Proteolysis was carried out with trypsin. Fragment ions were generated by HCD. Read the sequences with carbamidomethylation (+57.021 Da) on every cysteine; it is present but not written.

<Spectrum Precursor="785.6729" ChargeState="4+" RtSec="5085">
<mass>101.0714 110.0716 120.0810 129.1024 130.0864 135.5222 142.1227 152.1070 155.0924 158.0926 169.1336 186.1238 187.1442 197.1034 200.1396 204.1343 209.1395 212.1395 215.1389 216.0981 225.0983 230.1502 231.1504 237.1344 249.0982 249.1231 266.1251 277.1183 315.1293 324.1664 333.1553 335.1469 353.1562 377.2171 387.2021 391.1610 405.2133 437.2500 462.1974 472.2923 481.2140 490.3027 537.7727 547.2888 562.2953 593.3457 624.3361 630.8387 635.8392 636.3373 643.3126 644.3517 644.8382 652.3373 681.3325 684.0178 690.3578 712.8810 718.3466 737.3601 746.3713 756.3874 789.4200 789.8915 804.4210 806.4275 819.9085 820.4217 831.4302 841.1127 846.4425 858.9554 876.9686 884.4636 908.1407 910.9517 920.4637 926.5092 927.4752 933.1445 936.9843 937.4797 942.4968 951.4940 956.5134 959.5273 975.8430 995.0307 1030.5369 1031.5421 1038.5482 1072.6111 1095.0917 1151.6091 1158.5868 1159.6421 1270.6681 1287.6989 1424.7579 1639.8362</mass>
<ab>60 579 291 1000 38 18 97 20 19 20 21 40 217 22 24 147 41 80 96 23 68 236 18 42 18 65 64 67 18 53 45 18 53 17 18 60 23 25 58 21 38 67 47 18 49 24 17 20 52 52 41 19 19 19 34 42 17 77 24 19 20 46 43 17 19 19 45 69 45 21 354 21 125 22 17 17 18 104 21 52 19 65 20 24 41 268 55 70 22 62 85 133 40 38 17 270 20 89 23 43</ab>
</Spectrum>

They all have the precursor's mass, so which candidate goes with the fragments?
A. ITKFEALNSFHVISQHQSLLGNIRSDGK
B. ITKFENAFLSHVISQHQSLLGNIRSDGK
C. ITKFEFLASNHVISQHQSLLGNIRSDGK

Candidate B. Ion matches (b and y): 24 for A, 28 for B and 24 for C.

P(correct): 0.99
Ions assigned: 101.0714 is imm Q, 110.0716 is imm H, 120.0810 is imm F, 129.1024 is y(1)-H2O, 130.0864 is y(1)-NH3, 186.1238 is y(2)-H2O, 187.1442 is a(2), 197.1034 is internal SH-CO, 204.1343 is y(2), 209.1395 is internal HV-CO, 212.1395 is internal TK-H2O, 215.1389 is b(2), 216.0981 is internal SQ, 225.0983 is internal SH, 230.1502 is internal TK, 237.1344 is internal HV, 249.1231 is internal FE-CO, 266.1251 is internal QH, 277.1183 is internal FE, 315.1293 is internal ENA, 324.1664 is internal SHV, 333.1553 is internal NAF, 335.1469 is internal SQH-H2O, 353.1562 is internal SQH, 377.2171 is internal TKF, 387.2021 is internal KFE-H2O, 391.1610 is internal FEN, 405.2133 is internal KFE, 437.2500 is internal LSHV, 462.1974 is internal FENA, 472.2923 is b(4)-H2O, 481.2140 is internal SQHQ, 490.3027 is b(4), 547.2888 is y(15)+++, 562.2953 is y(5), 635.8392 is b(11)-H2O++, 636.3373 is b(11)-H2O++ isotope, 644.3517 is y(12)++, 644.8382 is b(11)++, 712.8810 is y(13)++, 789.4200 is y(7), 804.4210 is b(7), 820.4217 is y(15)++, 841.1127 is y(23)+++, 846.4425 is y(8), 876.9686 is y(16)++, 926.5092 is y(17)++, 933.1445 is y(25)+++, 942.4968 is y(9)-NH3, 951.4940 is b(8), 959.5273 is y(9), 975.8430 is y(26)+++, 995.0307 is y(18)++, 1038.5482 is y(19)++, 1072.6111 is y(10), 1095.0917 is y(20)++, 1151.6091 is b(10), 1159.6421 is y(11), 1270.6681 is b(11)-H2O, 1287.6989 is y(12), 1424.7579 is y(13), 1639.8362 is y(15)